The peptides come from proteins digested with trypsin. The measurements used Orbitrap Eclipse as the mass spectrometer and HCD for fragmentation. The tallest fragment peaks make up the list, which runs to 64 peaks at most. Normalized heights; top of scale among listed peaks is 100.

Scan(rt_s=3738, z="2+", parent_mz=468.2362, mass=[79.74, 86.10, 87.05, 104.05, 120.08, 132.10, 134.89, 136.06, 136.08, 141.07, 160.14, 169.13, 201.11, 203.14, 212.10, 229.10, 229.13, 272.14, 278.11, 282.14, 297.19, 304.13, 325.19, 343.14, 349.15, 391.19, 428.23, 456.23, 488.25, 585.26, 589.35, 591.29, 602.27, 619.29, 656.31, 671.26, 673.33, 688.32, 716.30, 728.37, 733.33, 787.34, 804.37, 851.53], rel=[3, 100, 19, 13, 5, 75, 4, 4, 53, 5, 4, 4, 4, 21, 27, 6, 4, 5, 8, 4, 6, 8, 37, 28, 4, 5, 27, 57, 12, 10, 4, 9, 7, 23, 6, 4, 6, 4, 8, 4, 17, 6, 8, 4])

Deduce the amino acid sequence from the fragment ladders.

The precursor ion at m/z 468.2362 carries charge 2+, so its neutral mass is 934.458 Da.

Beginning at a proton (1.007), read the b ions from the N-terminus:
b2 229.10: +228.09 = maybe D + L/I, or E + V, or M + P, or N + N; order not shown
b3 343.14: +114.04 = N
b4 456.23: +113.09 = L/I
b5 619.29: +163.06 = Y
b6 733.33: +114.04 = N
b7 804.37: +71.04 = A
From the final b ion to the full peptide (MH+, water subtracted): 113.08 = L/I

From these steps alone: <gap 228.09>NLYNAL. Any L could be I.

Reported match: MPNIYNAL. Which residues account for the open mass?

228.09 Da is MP, whose residues add up to 228.093.
Peptide mass: 934.458 Da (calculated).

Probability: 99%
Annotation:
mz,ion
86.10,imm. L/I
87.05,imm. N
104.05,imm. M
132.10,y1
136.08,imm. Y
201.11,a2
203.14,y2
212.10,internal-PN
229.10,b2
278.11,internal-YN
325.19,internal-PNI
343.14,b3
349.15,internal-YNA
428.23,a4
456.23,b4
488.25,internal-PNIY
591.29,a5
619.29,b5
673.33,internal-PNIYNA
716.30,b6-NH3
733.33,b6
787.34,b7-NH3
804.37,b7